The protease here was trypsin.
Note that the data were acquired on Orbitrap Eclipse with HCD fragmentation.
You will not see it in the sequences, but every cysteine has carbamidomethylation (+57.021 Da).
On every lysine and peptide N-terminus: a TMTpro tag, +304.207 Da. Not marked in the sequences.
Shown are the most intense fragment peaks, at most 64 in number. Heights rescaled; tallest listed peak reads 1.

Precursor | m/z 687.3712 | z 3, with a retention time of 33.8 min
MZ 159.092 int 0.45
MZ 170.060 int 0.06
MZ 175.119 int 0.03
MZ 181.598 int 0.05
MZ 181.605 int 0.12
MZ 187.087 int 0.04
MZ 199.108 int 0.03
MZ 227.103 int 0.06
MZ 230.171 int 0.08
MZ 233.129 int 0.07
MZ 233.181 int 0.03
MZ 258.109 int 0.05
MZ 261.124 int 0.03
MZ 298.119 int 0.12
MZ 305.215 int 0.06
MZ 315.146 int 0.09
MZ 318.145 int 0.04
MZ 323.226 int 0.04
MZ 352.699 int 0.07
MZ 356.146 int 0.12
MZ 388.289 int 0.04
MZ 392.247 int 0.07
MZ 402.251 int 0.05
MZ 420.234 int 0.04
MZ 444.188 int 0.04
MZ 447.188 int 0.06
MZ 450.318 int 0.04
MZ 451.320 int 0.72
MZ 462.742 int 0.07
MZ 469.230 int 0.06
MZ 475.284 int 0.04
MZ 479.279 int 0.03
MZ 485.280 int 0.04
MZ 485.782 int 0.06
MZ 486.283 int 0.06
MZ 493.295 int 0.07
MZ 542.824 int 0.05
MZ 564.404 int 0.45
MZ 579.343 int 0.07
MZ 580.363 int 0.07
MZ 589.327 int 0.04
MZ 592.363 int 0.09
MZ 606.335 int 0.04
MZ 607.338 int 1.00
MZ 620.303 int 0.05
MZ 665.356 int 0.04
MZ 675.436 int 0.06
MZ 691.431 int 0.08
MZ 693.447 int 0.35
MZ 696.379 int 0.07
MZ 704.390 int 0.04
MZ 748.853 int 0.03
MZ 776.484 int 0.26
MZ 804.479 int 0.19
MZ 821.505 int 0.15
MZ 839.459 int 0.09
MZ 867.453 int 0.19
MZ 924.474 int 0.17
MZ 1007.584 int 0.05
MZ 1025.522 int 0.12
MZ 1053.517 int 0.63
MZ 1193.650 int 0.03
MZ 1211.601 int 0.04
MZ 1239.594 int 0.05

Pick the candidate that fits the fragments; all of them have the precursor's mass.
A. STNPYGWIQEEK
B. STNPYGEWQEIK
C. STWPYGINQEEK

Answer: B, STNPYGEWQEIK. b and y ions matched: 9 for A, 14 for B and 4 for C.

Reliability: near certain, 99%
Marked peaks:
* 159.092 = imm W
* 233.129 = int PY-CO
* 258.109 = int QE
* 261.124 = int PY
* 305.215 = whole tag
* 315.146 = int WQ
* 318.145 = int PYG
* 392.247 = b1+
* 402.251 = y4-H2O++
* 444.188 = int EWQ
* 447.188 = int PYGE
* 451.320 = y1+
* 475.284 = b2-H2O+
* 493.295 = b2+
* 564.404 = y2+
* 579.343 = a3+
* 589.327 = b3-H2O+
* 607.338 = b3+
* 675.436 = y3-H2O+
* 693.447 = y3+
* 704.390 = b4+
* 804.479 = y4-NH3+
* 821.505 = y4+
* 839.459 = a5+
* 867.453 = b5+
* 924.474 = b6+
* 1007.584 = y5+
* 1025.522 = a7+
* 1053.517 = b7+
* 1193.650 = y7+
* 1211.601 = a8+
* 1239.594 = b8+